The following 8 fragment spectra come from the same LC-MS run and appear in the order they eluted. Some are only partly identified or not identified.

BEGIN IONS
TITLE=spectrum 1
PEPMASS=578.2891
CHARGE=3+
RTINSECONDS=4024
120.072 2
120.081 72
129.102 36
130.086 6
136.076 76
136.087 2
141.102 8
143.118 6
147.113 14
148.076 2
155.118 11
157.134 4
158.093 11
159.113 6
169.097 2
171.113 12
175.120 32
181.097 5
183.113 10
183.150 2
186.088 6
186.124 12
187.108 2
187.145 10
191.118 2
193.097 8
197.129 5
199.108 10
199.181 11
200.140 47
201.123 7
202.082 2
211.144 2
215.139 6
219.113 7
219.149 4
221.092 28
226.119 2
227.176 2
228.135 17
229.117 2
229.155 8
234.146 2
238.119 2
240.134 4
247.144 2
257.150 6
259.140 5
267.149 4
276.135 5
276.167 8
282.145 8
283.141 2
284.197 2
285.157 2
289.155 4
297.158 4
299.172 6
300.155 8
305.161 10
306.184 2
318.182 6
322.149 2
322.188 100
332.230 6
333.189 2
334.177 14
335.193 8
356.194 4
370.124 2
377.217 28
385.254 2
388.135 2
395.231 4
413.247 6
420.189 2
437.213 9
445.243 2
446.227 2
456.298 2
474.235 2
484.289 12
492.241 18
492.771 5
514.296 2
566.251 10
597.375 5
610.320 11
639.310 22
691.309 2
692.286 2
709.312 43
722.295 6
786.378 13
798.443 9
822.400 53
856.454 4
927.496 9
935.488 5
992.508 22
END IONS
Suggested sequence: KGQVAISNM[Oxidation]FFDTTR picked at isotope +2 - fairly high, 85%
Source protein: Tryptophanase (tnaA, Q73R41) | Precursor neutral mass: 1731.845 Da (M+2 peak)
Marked peaks:
- 120.081: imm(F)
- 158.093: y1-NH3
- 169.097: b2-NH3
- 175.120: y1
- 186.124: b2
- 259.140: y2-NH3
- 276.167: y2
- 284.197: internal VAI
- 285.157: internal GQV
- 297.158: b3-NH3
- 299.172: internal QVA
- 356.194: internal GQVA
- 377.217: y3
- 385.254: a4
- 413.247: b4
- 474.235: y4-H2O
- 484.289: b5
- 492.241: y4
- 597.375: b6
- 639.310: y5
- 786.378: y6
- 798.443: b8

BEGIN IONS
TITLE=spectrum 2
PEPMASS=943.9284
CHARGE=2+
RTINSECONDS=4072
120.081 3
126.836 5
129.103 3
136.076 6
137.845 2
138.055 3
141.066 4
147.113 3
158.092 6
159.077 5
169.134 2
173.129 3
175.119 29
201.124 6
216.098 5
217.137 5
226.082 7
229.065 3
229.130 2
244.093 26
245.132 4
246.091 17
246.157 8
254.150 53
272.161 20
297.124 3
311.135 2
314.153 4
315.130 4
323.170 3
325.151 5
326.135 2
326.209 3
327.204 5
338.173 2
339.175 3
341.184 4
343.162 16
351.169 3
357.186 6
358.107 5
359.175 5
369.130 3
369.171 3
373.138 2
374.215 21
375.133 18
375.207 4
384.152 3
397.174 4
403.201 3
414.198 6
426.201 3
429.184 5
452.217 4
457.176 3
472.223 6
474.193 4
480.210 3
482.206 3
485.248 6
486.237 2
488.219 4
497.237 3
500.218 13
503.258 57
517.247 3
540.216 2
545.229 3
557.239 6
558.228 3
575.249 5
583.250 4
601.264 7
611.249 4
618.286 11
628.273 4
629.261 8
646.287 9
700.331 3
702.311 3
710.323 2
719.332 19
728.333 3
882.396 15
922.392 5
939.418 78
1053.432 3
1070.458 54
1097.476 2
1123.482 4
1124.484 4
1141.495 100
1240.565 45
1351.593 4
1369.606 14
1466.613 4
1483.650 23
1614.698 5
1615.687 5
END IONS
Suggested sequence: ASLMNEVAMGYTDEQAR picked at isotope +1 - high, 99%
Source protein: Glutamate synthase (NADPH), homotetrameric (gltA, Q73QN6) | Precursor neutral mass: 1885.842 Da (M+1 peak)
Marked peaks:
- 136.076: imm(Y)
- 141.066: b2-H2O
- 158.092: y1-NH3
- 159.077: b2
- 173.129: internal SL-CO
- 175.119: y1
- 201.124: internal SL
- 216.098: internal NE-CO
- 217.137: internal LM-CO
- 226.082: internal NE-H2O
- 229.130: y2-NH3
- 244.093: internal NE
- 245.132: internal LM
- 246.091: internal MN
- 246.157: y2
- 254.150: b3-H2O
- 272.161: b3
- 325.151: internal NEV-H2O
- 343.162: internal NEV
- 357.186: y3-NH3
- 359.175: internal LMN
- 373.138: internal DEQ
- 374.215: y3
- 375.133: internal MNE
- 375.207: a4
- 403.201: b4
- 414.198: internal NEVA
- 485.248: y4-H2O
- 488.219: internal LMNE
- 500.218: b5-NH3
- 503.258: y4
- 517.247: b5
- 601.264: y5-NH3
- 618.286: y5
- 628.273: b6-H2O
- 629.261: b6-NH3
- 646.287: b6
- 702.311: y6-NH3
- 719.332: y6
- 728.333: b7-NH3
- 882.396: y7
- 922.392: y8-NH3
- 939.418: y8
- 1053.432: y9-NH3
- 1070.458: y9
- 1123.482: y10-H2O
- 1124.484: y10-H2O M+1
- 1141.495: y10
- 1240.565: y11
- 1351.593: y12-H2O
- 1369.606: y12
- 1466.613: y13-NH3
- 1483.650: y13
- 1614.698: y14
- 1615.687: y14 M+1

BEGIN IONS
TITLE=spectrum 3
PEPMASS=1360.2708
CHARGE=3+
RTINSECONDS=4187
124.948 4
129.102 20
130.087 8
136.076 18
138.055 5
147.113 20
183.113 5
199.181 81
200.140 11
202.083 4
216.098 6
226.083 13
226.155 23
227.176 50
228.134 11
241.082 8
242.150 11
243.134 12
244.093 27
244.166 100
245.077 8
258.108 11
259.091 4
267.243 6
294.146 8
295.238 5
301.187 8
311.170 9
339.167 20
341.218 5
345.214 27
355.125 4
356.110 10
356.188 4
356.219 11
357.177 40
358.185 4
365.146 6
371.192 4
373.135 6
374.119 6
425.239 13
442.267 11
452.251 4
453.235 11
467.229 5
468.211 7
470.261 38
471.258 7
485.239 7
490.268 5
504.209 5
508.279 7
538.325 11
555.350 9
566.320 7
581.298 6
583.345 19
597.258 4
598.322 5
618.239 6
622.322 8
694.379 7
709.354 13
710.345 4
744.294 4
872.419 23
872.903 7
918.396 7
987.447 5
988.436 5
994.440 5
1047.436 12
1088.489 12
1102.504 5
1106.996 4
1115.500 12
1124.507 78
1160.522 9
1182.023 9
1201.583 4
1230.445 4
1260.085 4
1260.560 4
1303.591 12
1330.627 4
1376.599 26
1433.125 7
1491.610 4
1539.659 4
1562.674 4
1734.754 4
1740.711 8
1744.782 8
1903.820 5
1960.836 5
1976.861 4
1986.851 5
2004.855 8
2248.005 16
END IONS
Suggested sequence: IIENLQEDEESGDSGVDPYQDREEEITDYSNYTPK picked at isotope +1 - high, 98%
Source protein: Small ribosomal subunit protein uS2 (rpsB, Q73K75) | Precursor neutral mass: 4077.791 Da (M+1 peak)
Marked peaks:
- 129.102: y1-H2O
- 130.087: y1-NH3
- 136.076: imm(Y)
- 147.113: y1
- 199.181: a2
- 200.140: internal NL-CO
- 202.083: internal SN
- 216.098: internal EN-CO
- 226.083: internal EN-H2O
- 226.155: y2-H2O
- 227.176: b2
- 228.134: internal NL
- 241.082: internal EE-H2O
- 242.150: internal LQ
- 243.134: internal IE
- 244.093: internal EN
- 244.166: y2
- 245.077: internal ED
- 258.108: internal QE
- 259.091: internal EE
- 339.167: internal IEN-H2O
- 345.214: y3
- 355.125: internal QED-H2O
- 356.110: internal EDE-H2O
- 356.219: b3
- 357.177: internal IEN
- 365.146: internal YSN
- 371.192: internal LQE
- 373.135: internal QED
- 374.119: internal EDE
- 442.267: a4
- 452.251: b4-H2O
- 453.235: b4-NH3
- 470.261: b4
- 485.239: internal ENLQ
- 490.268: y4-H2O
- 504.209: internal DPYQ
- 508.279: y4
- 555.350: a5
- 566.320: b5-NH3
- 583.345: b5
- 622.322: y5
- 694.379: b6-NH3
- 709.354: y6
- 872.419: y7
- 872.903: y14^2
- 987.447: y8
- 994.440: y16^2
- 1088.489: y9
- 1115.500: y18-H2O^2
- 1124.507: y18^2
- 1182.023: y19^2
- 1201.583: y10
- 1303.591: y22^2
- 1330.627: y11
- 1433.125: y25^2
- 1744.782: y14
- 2248.005: y18

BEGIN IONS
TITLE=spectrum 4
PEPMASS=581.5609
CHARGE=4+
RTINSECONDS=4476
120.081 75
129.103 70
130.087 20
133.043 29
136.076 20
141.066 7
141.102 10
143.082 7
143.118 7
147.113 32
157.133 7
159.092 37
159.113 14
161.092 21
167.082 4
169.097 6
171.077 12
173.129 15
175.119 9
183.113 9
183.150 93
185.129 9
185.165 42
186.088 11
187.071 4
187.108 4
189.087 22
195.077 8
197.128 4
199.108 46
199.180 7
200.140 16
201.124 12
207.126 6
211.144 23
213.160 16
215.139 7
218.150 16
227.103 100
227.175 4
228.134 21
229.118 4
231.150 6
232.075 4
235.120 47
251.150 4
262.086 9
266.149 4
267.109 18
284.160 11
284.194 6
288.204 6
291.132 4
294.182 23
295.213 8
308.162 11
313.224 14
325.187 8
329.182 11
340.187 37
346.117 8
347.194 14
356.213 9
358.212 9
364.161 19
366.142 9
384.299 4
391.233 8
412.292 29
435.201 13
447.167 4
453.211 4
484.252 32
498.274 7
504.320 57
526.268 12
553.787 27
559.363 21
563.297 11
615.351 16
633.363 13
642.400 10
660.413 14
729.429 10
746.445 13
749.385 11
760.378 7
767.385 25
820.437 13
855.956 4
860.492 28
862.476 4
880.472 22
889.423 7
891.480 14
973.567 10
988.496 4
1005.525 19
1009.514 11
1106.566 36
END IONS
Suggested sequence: KAIVFTC[Carbamidomethyl]ANPIPEIWPHEAK picked at isotope +2 - high, 99%
Source protein: Malate dehydrogenase (TDE_2446, Q73JN6) | Precursor neutral mass: 2322.214 Da (M+2 peak)
Marked peaks:
- 120.081: imm(F)
- 129.103: y1-H2O
- 130.087: y1-NH3
- 133.043: imm(C(cam))
- 147.113: y1
- 159.092: imm(W)
- 183.113: b2-NH3
- 200.140: b2
- 201.124: y2-NH3
- 218.150: y2
- 295.213: b3-H2O
- 313.224: b3
- 325.187: internal NPI
- 329.182: y3-H2O
- 340.187: internal IPE
- 346.117: internal C[Carbamidomethyl]AN
- 347.194: y3
- 364.161: internal PHE
- 384.299: a4
- 412.292: b4
- 435.201: internal PHEA
- 447.167: internal TC[Carbamidomethyl]AN
- 484.252: y4
- 526.268: internal PEIW
- 553.787: y9^2
- 559.363: b5
- 563.297: y5-H2O
- 642.400: b6-H2O
- 660.413: b6
- 760.378: internal PEIWPH
- 767.385: y6
- 820.437: b7
- 880.472: y7
- 891.480: b8
- 988.496: b9-NH3
- 1005.525: b9
- 1009.514: y8
- 1106.566: y9

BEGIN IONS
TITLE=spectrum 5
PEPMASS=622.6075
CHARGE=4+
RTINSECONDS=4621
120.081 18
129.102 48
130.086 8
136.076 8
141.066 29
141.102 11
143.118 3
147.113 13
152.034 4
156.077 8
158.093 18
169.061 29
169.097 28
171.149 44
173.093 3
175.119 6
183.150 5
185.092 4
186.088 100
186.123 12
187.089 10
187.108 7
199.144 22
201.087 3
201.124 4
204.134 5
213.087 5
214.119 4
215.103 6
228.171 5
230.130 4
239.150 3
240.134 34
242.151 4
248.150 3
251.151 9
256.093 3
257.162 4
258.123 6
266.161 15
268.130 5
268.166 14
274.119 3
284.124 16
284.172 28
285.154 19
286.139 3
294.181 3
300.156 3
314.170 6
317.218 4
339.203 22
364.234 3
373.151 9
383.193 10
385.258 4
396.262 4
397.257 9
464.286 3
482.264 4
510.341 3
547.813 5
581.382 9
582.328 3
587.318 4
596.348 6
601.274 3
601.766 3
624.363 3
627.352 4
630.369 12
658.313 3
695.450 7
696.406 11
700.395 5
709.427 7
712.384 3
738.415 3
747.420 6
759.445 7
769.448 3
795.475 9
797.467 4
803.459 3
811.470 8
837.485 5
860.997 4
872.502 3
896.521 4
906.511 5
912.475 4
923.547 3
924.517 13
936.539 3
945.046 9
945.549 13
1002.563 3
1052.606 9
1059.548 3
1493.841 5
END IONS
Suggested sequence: ANVVVDPAVKAEIQKEVDALLHK picked at isotope +1 - high, 99%
Source protein: Serine hydroxymethyltransferase (glyA, Q73JA7) | Precursor neutral mass: 2486.401 Da (M+1 peak)
Marked peaks:
- 129.102: y1-H2O
- 130.086: y1-NH3
- 147.113: y1
- 158.093: a2
- 169.061: b2-NH3
- 186.088: b2
- 187.089: b2 M+1
- 257.162: a3
- 266.161: y2-H2O
- 268.130: b3-NH3
- 268.166: internal PAV
- 284.124: internal DPA
- 284.172: y2
- 285.154: b3
- 286.139: internal VDA
- 300.156: internal DAL
- 314.170: internal VVD
- 364.234: internal LLH
- 383.193: internal VDPA
- 396.262: internal PAVK
- 397.257: y3
- 510.341: y4
- 581.382: y5
- 582.328: y10-NH3^2
- 630.369: y17^3
- 696.406: y6
- 738.415: y13-H2O^2
- 747.420: y13^2
- 795.475: y7
- 811.470: y14^2
- 860.997: y15^2
- 896.521: y16^2
- 906.511: y8-H2O
- 924.517: y8
- 936.539: y17-NH3^2
- 945.046: y17^2
- 945.549: y17^2 M+1
- 1002.563: y18^2
- 1052.606: y9
- 1493.841: y13

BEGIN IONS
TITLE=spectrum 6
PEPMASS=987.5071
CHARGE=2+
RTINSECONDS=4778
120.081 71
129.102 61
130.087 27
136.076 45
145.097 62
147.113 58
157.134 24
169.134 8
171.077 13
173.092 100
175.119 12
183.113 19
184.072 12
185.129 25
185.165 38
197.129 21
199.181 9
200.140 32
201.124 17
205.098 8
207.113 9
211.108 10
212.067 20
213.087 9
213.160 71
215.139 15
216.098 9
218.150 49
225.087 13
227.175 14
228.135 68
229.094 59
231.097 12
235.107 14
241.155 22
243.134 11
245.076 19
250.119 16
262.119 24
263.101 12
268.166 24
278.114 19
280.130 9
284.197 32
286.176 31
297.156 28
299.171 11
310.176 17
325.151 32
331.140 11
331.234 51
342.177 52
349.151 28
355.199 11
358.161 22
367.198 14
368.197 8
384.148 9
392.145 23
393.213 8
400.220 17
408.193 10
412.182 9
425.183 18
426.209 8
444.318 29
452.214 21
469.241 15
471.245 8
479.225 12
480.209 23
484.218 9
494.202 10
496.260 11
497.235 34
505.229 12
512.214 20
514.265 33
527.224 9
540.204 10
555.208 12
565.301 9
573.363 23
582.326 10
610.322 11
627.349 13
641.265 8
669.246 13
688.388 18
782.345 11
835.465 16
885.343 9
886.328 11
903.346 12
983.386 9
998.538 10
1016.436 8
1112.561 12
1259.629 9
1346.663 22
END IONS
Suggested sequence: TALNNISFNYFDEILAK picked at isotope +1 - high, 99%
Source protein: HEAT repeat domain-containing protein (TDE_1319, Q73N37) | Precursor neutral mass: 1973.000 Da (M+1 peak)
Marked peaks:
- 120.081: imm(F)
- 129.102: y1-H2O
- 130.087: y1-NH3
- 136.076: imm(Y)
- 145.097: a2
- 147.113: y1
- 173.092: b2
- 200.140: y2-H2O
- 201.124: y2-NH3
- 218.150: y2
- 268.166: b3-H2O
- 286.176: b3
- 299.171: internal ALN
- 331.140: internal SFN-H2O
- 331.234: y3
- 342.177: internal LNN
- 349.151: internal SFN
- 358.161: internal DEI
- 392.145: internal FDE
- 400.220: b4
- 425.183: internal FNY
- 444.318: y4
- 471.245: internal DEIL
- 497.235: b5-NH3
- 505.229: internal FDEI
- 512.214: internal SFNY
- 514.265: b5
- 555.208: internal YFDE
- 573.363: y5
- 610.322: b6-NH3
- 627.349: b6
- 688.388: y6
- 835.465: y7
- 1112.561: y9
- 1259.629: y10
- 1346.663: y11

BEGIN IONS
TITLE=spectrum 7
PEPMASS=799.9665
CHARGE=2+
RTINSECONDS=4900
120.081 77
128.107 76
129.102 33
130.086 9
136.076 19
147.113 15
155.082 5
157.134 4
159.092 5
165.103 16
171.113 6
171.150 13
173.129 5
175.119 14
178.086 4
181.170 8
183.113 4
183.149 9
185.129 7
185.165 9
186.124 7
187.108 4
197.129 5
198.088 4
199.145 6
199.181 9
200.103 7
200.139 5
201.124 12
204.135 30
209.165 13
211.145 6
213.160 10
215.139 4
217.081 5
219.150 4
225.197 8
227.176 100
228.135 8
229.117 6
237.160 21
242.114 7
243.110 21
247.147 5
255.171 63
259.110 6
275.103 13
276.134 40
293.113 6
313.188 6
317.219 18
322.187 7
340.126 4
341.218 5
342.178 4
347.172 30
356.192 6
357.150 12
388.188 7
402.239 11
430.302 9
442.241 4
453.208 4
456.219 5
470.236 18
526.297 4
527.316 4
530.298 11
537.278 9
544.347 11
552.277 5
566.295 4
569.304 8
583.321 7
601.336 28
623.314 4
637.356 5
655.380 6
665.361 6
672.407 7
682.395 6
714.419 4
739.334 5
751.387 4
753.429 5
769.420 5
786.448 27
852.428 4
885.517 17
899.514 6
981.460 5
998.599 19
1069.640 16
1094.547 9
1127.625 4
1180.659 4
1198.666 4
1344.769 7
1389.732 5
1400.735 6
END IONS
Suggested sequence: [Acetyl]-LVFQALVNQNLLGK - medium, 80%
Precursor neutral mass: 1597.918 Da
Marked peaks:
- 120.081: imm(F)
- 128.107: a1
- 129.102: y1-H2O
- 130.086: y1-NH3
- 147.113: y1
- 157.134: internal AL-CO
- 171.113: internal LG
- 185.129: internal AL
- 185.165: internal LV-CO
- 186.124: y2-H2O
- 187.108: y2-NH3
- 200.103: internal QA
- 200.139: internal NL-CO
- 204.135: y2
- 213.160: internal LV
- 227.176: a2
- 228.135: internal NL
- 237.160: b2-H2O
- 243.110: internal NQ
- 255.171: b2
- 276.134: internal FQ
- 313.188: internal QAL
- 317.219: y3
- 341.218: internal NLL
- 342.178: internal VNQ
- 347.172: internal FQA
- 356.192: internal QNL
- 357.150: internal NQN
- 402.239: b3
- 430.302: y4
- 456.219: internal VNQN
- 470.236: internal NQNL
- 527.316: y5-NH3
- 530.298: b4
- 544.347: y5
- 583.321: b5-H2O
- 601.336: b5
- 655.380: y6-NH3
- 672.407: y6
- 714.419: b6
- 769.420: y7-NH3
- 786.448: y7
- 885.517: y8
- 998.599: y9
- 1069.640: y10
- 1344.769: y12

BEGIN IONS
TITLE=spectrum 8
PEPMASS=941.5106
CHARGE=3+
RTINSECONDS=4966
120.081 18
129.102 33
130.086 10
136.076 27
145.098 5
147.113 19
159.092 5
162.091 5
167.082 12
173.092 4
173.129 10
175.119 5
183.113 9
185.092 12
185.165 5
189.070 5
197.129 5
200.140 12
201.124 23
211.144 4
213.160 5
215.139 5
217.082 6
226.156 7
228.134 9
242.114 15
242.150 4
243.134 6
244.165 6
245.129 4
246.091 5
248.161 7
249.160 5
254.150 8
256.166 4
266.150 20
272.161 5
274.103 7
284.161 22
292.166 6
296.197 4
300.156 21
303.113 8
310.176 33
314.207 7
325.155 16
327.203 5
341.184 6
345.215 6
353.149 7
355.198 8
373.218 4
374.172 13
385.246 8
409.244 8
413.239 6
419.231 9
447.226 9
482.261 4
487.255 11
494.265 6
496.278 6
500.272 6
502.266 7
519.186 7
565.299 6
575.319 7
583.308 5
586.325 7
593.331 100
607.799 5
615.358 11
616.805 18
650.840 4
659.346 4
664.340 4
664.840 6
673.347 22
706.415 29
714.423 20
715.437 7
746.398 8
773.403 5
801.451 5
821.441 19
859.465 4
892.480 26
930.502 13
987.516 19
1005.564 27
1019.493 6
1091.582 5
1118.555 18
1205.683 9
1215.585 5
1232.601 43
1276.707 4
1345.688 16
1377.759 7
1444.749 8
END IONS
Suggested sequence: KPFEIVSEGMNIVTASILADIPSVYK picked at isotope +1 - high, 99%
Source protein: Uncharacterized protein (TDE_1478, Q73MN0) | Precursor neutral mass: 2821.510 Da (M+1 peak)
Marked peaks:
- 120.081: imm(F)
- 129.102: y1-H2O
- 130.086: y1-NH3
- 136.076: imm(Y)
- 145.098: internal TA-CO
- 147.113: y1
- 167.082: internal PS-H2O
- 173.092: internal TA
- 173.129: internal VT-CO
- 183.113: internal VT-H2O
- 185.092: internal PS
- 185.165: internal IV-CO
- 189.070: internal GM
- 200.140: internal NI-CO
- 201.124: internal VT
- 211.144: internal IP
- 213.160: internal IV
- 215.139: internal EI-CO
- 217.082: internal SE
- 226.156: b2
- 228.134: internal NI
- 243.134: internal EI
- 245.129: internal PF
- 246.091: internal MN
- 254.150: internal VTA-H2O
- 266.150: internal PSV-H2O
- 272.161: internal VTA
- 274.103: internal SEG
- 284.161: internal PSV
- 292.166: y2-H2O
- 296.197: internal IVT-H2O
- 300.156: internal LAD
- 303.113: internal GMN
- 310.176: y2
- 314.207: internal IVT
- 327.203: internal NIV
- 374.172: internal PFE
- 385.246: internal IVTA
- 409.244: y3
- 413.239: internal ILAD
- 447.226: internal PSVY
- 487.255: internal PFEI
- 494.265: b9^2
- 496.278: y4
- 502.266: b4
- 575.319: y5-H2O
- 586.325: internal PFEIV
- 593.331: y5
- 607.799: b11-H2O^2
- 615.358: b5
- 616.805: b11^2
- 664.340: b12-H2O^2
- 664.840: b12-NH3^2
- 673.347: b12^2
- 706.415: y6
- 714.423: b6
- 773.403: b14^2
- 801.451: b7
- 821.441: y7
- 892.480: y8
- 930.502: b8
- 987.516: b9
- 1005.564: y9
- 1118.555: b10
- 1205.683: y11
- 1215.585: b11-NH3
- 1232.601: b11
- 1276.707: y12
- 1345.688: b12
- 1377.759: y13
- 1444.749: b13

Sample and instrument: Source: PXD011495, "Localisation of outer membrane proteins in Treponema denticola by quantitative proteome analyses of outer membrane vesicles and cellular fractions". The origin of the sample is Treponema denticola ATCC 35405. The sample: strain: ATCC 35405. The proteins underwent trypsin digestion. Instrument: Q Exactive; fragmentation: HCD.